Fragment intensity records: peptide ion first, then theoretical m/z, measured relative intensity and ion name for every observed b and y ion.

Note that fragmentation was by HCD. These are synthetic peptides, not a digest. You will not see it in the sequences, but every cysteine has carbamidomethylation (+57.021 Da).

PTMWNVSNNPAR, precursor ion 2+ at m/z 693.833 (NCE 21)
[175.119, 85] = y1
[199.108, 238] = b2
[246.156, 21] = y2
[330.148, 246] = b3
[343.209, 269] = y3
[457.252, 122] = y4
[516.228, 211] = b4
[529.262, 56] = y9++
[571.295, 162] = y5
[594.783, 174] = y10++
[630.270, 179] = b5
[645.306, 91] = y11++
[658.327, 999] = y6
[729.339, 423] = b6
[757.395, 336] = y7
[816.371, 27] = b7
[871.438, 624] = y8
[930.414, 66] = b8
[1044.457, 136] = b9
[1057.517, 564] = y9
[1188.558, 361] = y10
[1289.606, 116] = y11

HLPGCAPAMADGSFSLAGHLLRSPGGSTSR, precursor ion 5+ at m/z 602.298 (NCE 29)
[175.119, 68] = y1
[203.116, 22] = b4++
[251.150, 345] = b2
[283.131, 120] = b5++
[318.650, 220] = b6++
[367.176, 289] = b7++
[402.695, 179] = b8++
[405.224, 78] = b4
[423.234, 36] = y12+++
[442.241, 29] = y13+++
[452.733, 55] = y9++
[465.920, 44] = y14+++
[468.215, 50] = b9++
[503.615, 41] = y15+++
[509.275, 107] = y10++
[532.625, 106] = y16+++
[565.255, 368] = b5
[565.817, 136] = y11++
[581.648, 181] = y17+++
[610.659, 97] = y18+++
[629.666, 297] = y19+++
[634.347, 166] = y12++
[636.292, 999] = b6
[661.326, 87] = y7
[662.858, 483] = y13++
[668.008, 634] = y20+++
[691.687, 676] = y21+++
[698.376, 569] = y14++
[735.367, 443] = y22+++
[754.918, 252] = y15++
[759.046, 145] = y23+++
[791.397, 446] = y24+++
[798.434, 508] = y16++
[804.382, 435] = b8
[871.968, 284] = y17++
[915.484, 90] = y18++
[943.995, 213] = y19++
[1001.509, 208] = y20++
[1037.027, 183] = y21++
[1102.547, 77] = y22++
[1138.066, 38] = y23++

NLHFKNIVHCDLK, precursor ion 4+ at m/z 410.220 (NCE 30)
[147.113, 714] = y1
[228.134, 144] = b2
[260.197, 999] = y2
[336.660, 191] = y5++
[365.193, 45] = b3
[375.224, 30] = y3
[386.195, 201] = y6++
[425.229, 104] = y10+++
[442.737, 50] = y7++
[470.915, 199] = y11+++
[499.758, 61] = y8++
[512.262, 234] = b4
[535.254, 380] = y4
[552.309, 105] = b9++
[563.805, 37] = y9++
[637.340, 63] = y10++
[672.313, 580] = y5
[771.382, 230] = y6
[884.466, 123] = y7
[998.509, 54] = y8

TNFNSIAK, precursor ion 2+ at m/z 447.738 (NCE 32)
[147.113, 523] = y1
[216.098, 630] = b2
[218.150, 653] = y2
[331.234, 145] = y3
[340.192, 29] = y6++
[363.166, 35] = b3
[397.214, 23] = y7++
[418.266, 378] = y4
[532.309, 433] = y5
[564.241, 14] = b5
[679.377, 999] = y6
[793.420, 259] = y7

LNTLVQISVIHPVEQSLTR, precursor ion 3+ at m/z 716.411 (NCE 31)
[175.119, 125] = y1
[228.134, 487] = b2
[329.182, 385] = b3
[442.266, 103] = b4
[465.256, 83] = y8++
[476.283, 24] = y4
[533.786, 210] = y9++
[541.334, 69] = b5
[590.328, 70] = y10++
[604.341, 44] = y5
[639.862, 33] = y11++
[683.378, 320] = y12++
[733.384, 58] = y6
[739.920, 265] = y13++
[803.949, 375] = y14++
[832.452, 58] = y7
[836.475, 29] = b15++
[853.483, 618] = y15++
[910.025, 146] = y16++
[929.505, 999] = y8
[960.549, 203] = y17++
[1017.571, 55] = y18++
[1066.564, 476] = y9
[1179.648, 215] = y10
[1278.716, 49] = y11
[1365.749, 177] = y12
[1478.833, 63] = y13
[1606.891, 31] = y14

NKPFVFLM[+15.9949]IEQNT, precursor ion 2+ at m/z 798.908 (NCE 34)
[120.066, 319] = y1
[234.108, 782] = y2
[243.145, 999] = b2
[340.198, 62] = b3
[362.167, 345] = y3
[367.205, 79] = b6++
[423.747, 190] = b7++
[487.266, 180] = b4
[497.265, 313] = b8++
[553.807, 21] = b9++
[586.335, 704] = b5
[618.328, 34] = b10++
[682.358, 39] = b11++
[733.403, 441] = b6
[846.487, 402] = b7
[993.523, 694] = b8
[1106.607, 189] = b9
[1235.649, 254] = b10
[1354.671, 20] = y11
[1363.708, 62] = b11

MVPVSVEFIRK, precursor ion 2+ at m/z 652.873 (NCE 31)
[147.113, 37] = y1
[231.116, 89] = b2
[303.214, 35] = y2
[328.169, 11] = b3
[416.298, 15] = y3
[439.758, 67] = y7++
[489.293, 43] = y8++
[537.819, 999] = y9++
[563.366, 79] = y4
[692.409, 102] = y5
[791.477, 82] = y6
[878.509, 516] = y7
[977.578, 119] = y8
[1074.631, 416] = y9

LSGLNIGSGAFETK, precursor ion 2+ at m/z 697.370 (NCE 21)
[147.113, 57] = y1
[201.123, 112] = b2
[248.160, 149] = y2
[258.145, 134] = b3
[371.229, 173] = b4
[377.203, 67] = y3
[485.272, 231] = b5
[524.271, 72] = y4
[568.801, 25] = y11++
[595.309, 35] = y5
[597.312, 91] = y12++
[598.356, 301] = b6
[640.828, 109] = y13++
[652.330, 116] = y6
[655.377, 35] = b7
[739.362, 139] = y7
[742.409, 18] = b8
[796.384, 999] = y8
[799.431, 10] = b9
[870.468, 22] = b10
[909.468, 202] = y9
[1017.536, 13] = b11
[1023.511, 298] = y10
[1136.595, 21] = y11
[1146.579, 34] = b12
[1193.616, 71] = y12
[1247.627, 16] = b13
[1280.648, 19] = y13

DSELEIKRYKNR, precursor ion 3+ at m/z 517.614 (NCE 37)
[175.119, 171] = y1
[203.066, 150] = b2
[289.162, 32] = y2
[290.664, 2] = y4++
[332.109, 72] = b3
[368.714, 60] = y5++
[417.257, 30] = y3
[432.762, 151] = y6++
[445.193, 10] = b4
[486.261, 8] = b8++
[489.304, 434] = y7++
[553.825, 781] = y8++
[574.235, 3] = b5
[580.320, 101] = y4
[610.367, 999] = y9++
[631.841, 2] = b10++
[674.888, 544] = y10++
[718.404, 105] = y11++
[736.421, 6] = y5
[864.516, 4] = y6
[1262.674, 2] = b10

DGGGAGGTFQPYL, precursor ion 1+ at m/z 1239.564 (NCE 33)
[230.077, 24] = b3
[287.099, 164] = b4
[295.165, 710] = y2
[358.136, 371] = b5
[392.218, 999] = y3
[415.157, 196] = b6
[472.179, 218] = b7
[520.277, 135] = y4
[573.226, 345] = b8
[720.295, 172] = b9
[848.353, 185] = b10
[945.406, 37] = b11

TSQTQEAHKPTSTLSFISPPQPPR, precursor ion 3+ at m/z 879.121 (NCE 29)
[175.119, 38] = y1
[189.087, 41] = b2
[297.672, 38] = y5++
[317.146, 36] = b3
[346.198, 188] = y6++
[369.224, 165] = y3
[389.714, 28] = y7++
[418.193, 60] = b4
[594.336, 141] = y5
[648.813, 26] = b12++
[675.294, 49] = b6
[691.389, 776] = y6
[699.336, 32] = b13++
[755.878, 59] = b14++
[778.421, 999] = y7
[799.394, 80] = b15++
[872.929, 105] = b16++
[883.390, 64] = b8
[891.505, 432] = y8
[929.471, 87] = b17++
[972.987, 71] = b18++
[1011.485, 105] = b9
[1021.513, 22] = b19++
[1038.573, 215] = y9
[1045.555, 28] = y19++
[1125.605, 378] = y10
[1160.108, 40] = y21++
[1238.689, 82] = y11
[1624.869, 66] = y15

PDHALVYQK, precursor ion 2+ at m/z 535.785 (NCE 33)
[147.113, 552] = y1
[213.087, 161] = b2
[275.171, 191] = y2
[350.146, 310] = b3
[421.183, 353] = b4
[429.745, 999] = y7++
[438.235, 443] = y3
[487.259, 435] = y8++
[534.267, 477] = b5
[537.303, 202] = y4
[633.336, 607] = b6
[650.387, 280] = y5
[721.424, 539] = y6
[796.399, 283] = b7
[858.483, 270] = y7
[924.457, 114] = b8
[973.510, 131] = y8

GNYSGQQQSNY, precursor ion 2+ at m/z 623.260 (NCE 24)
[172.072, 551] = b2
[182.081, 999] = y1
[296.124, 632] = y2
[335.135, 694] = b3
[383.156, 601] = y3
[422.167, 621] = b4
[479.188, 145] = b5
[511.215, 542] = y4
[607.247, 620] = b6
[639.273, 777] = y5
[735.306, 407] = b7
[767.332, 115] = y6
[824.353, 416] = y7
[863.364, 514] = b8
[911.385, 494] = y8
[950.396, 303] = b9
[1064.439, 353] = b10
[1074.449, 115] = y9